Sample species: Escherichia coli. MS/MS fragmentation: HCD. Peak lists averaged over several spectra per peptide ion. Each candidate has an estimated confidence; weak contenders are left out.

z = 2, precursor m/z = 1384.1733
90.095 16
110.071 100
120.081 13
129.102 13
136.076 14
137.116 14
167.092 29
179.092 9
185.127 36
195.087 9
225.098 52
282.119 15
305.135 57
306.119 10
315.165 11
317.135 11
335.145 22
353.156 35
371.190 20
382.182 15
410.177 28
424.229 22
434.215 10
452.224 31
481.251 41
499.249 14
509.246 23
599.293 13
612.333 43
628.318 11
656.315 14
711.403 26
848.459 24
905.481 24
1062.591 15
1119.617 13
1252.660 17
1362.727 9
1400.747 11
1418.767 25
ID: HSQVFS[+57.0215]TAEDNQSAVTIHVLQGER[+57.0215], 60%
Annotation: 110.071 [immonium H] | 120.081 [immonium F] | 225.098 [b2] | 315.165 [internal SQV] | 335.145 [b3-H2O] | 353.156 [b3] | 424.229 [a4] | 434.215 [b4-H2O] | 452.224 [b4] | 599.293 [b5]